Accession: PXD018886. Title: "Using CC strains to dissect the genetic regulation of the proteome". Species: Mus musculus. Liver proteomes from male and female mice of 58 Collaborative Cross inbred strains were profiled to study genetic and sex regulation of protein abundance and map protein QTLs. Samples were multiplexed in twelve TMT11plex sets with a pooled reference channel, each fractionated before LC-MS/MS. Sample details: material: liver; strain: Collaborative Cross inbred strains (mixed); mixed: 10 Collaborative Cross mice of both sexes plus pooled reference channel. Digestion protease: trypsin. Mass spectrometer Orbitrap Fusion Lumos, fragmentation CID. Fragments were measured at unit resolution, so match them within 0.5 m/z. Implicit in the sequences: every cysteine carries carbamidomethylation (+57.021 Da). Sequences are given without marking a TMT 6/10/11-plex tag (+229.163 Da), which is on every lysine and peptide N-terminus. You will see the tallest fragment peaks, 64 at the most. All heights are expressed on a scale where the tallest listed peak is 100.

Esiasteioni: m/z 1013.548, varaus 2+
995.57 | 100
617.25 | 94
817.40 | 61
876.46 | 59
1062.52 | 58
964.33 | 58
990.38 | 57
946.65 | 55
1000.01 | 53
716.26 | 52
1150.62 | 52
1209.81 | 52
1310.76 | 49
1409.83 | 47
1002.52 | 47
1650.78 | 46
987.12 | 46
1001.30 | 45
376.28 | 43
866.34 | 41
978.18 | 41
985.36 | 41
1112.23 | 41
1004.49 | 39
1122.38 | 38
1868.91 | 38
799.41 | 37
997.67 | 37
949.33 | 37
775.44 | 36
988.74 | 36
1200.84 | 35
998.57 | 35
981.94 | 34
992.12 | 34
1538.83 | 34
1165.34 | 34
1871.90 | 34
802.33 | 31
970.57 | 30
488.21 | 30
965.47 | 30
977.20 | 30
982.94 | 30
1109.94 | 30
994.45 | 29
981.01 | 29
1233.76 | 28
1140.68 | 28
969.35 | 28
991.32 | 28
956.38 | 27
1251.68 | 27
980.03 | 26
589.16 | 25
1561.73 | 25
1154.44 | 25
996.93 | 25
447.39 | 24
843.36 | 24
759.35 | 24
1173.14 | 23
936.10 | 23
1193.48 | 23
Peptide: EEEVTFWTQSLAK [near certain, 99%]
Modified residues: only the fixed ones | Chemical formula: C87[13C]8H146N18[15N]2O28 | Monoisotopic mass: 2025.0825 Da | Explained intensity: 41% | Source protein: Carboxylesterase 1F (Ces1f, Q91WU0) | Species: Mus musculus | Precursor neutral mass: 2025.081 Da | Stretches of unproven order: E1-E2, Q9-L11
Fragment matches:
mz,ion
376.28,y(1)
447.39,y(2)
488.21,b(2)
589.16,a(3)
617.25,b(3)
716.26,b(4)
775.44,y(5)
799.41,b(5)-H2O
817.40,b(5)
876.46,y(6)
964.33,b(6)
965.47,b(6) isotope
1004.49,parent-H2O++
1062.52,y(7)
1150.62,b(7)
1209.81,y(8)
1233.76,b(8)-H2O
1251.68,b(8)
1310.76,y(9)
1409.83,y(10)
1538.83,y(11)
1561.73,b(11)-H2O
1650.78,b(12)